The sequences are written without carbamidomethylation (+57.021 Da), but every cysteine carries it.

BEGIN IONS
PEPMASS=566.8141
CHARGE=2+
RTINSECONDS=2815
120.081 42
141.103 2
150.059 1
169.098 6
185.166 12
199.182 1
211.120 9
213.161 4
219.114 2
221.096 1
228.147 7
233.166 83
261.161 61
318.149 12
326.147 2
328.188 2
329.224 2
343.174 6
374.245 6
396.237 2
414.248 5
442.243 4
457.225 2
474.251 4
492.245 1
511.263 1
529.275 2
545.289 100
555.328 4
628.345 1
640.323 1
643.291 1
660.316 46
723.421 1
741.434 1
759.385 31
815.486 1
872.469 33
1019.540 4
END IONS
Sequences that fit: {"LFIVDARPAM": "99%"}
PTMs: none; Calculated mass: 1131.6111 Da; Observed mass: 1131.614 Da
Annotation: [(150.059, "y1"), (221.096, "y2"), (318.149, "y3"), (474.251, "y4"), (545.289, "y5"), (660.316, "y6"), (759.385, "y7"), (872.469, "y8"), (1019.540, "y9"), (261.161, "b2"), (374.245, "b3"), (815.486, "b7"), (457.225, "y4-NH3"), (643.291, "y6-NH3"), (233.166, "a2"), (141.103, "int. PA-CO"), (169.098, "int. PA"), (185.166, "int. IV-CO"), (213.161, "int. IV"), (228.147, "int. AR"), (328.188, "int. IVD"), (343.174, "int. DAR"), (396.237, "int. ARPA"), (442.243, "int. VDAR"), (120.081, "F immonium")]

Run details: The sample was obtained from Homo sapiens. The fragmentation method was HCD.